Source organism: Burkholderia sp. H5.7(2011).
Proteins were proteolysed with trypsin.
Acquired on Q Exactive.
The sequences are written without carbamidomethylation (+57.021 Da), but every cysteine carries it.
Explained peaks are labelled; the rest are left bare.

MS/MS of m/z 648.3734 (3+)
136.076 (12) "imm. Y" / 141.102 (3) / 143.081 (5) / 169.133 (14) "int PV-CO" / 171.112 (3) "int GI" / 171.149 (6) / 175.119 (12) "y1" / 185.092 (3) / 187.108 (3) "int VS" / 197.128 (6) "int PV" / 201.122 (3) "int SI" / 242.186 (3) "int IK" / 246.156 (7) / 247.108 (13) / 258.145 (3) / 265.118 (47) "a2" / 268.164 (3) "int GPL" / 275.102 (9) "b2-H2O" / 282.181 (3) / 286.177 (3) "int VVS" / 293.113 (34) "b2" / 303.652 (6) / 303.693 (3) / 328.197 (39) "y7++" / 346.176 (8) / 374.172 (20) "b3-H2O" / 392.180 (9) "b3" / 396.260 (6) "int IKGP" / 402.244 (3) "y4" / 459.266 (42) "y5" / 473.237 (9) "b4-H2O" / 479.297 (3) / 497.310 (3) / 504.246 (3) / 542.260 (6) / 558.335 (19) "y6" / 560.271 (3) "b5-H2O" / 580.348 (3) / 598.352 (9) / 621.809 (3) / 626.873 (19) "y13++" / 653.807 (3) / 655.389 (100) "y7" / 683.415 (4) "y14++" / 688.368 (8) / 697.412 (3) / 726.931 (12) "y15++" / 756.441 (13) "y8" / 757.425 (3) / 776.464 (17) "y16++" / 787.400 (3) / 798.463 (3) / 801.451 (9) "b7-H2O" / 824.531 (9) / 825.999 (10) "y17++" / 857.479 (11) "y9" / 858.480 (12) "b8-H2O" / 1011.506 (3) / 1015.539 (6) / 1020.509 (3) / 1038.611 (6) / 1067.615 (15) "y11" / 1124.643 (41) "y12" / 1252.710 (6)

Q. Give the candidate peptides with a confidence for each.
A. EYVVSIKGPLTTPVGGGIR
Conf.: very high, 99%
Close rivals: none

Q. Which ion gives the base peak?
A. m/z 655.389: y7, the last 7 residues (PVGGGIR), charge 1+.